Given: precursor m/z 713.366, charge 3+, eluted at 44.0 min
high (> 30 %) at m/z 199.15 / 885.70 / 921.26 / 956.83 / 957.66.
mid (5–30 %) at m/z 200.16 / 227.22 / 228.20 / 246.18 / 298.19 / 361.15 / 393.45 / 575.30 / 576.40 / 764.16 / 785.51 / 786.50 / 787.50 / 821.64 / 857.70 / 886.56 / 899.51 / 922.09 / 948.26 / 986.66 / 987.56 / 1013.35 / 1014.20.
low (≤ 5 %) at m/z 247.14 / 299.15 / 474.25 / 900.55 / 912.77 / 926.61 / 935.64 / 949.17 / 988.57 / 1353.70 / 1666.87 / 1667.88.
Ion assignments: y18^2+ (956.83); a2 (199.15); y16^2+ (885.70); y17^2+ (921.26); b2 (227.22); y2 (246.18); y19^2+ (1013.35); y7 (785.51); b3 (298.19); y5 (575.30); y7 M+1 (786.50); y18-17^2+ (948.26); y7^2+ (393.45); y3 (361.15); y14^2+ (821.64); y8 (899.51); y5 M+1 (576.40); y9 (986.66); y4 (474.25); b13 (1353.70)
Hits: {"ILAAGADYQNLSNPITIDAR, carrying a sodium ion in place of a proton (+21.982 Da) at an undetermined site": "90%"}
From protein: cellulase (Ccel_1655, B8I2L3)

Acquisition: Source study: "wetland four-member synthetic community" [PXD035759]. Sample details: organism: Ruminiclostridium cellulolyticum + Desulfovibrio vulgaris + Methanospirillum hungatei + Methanosaeta concilii; strain: H10 + Hildenborough + JF-1 + GP6; material: cells (quad-culture cell pellet); medium: modified VM medium with 10 g/L cellulose. Peptides were produced with trypsin as the protease. Fragment spectra were generated by HCD and measured on LTQ Orbitrap Elite. MS2 resolution: low (0.5 m/z tolerance).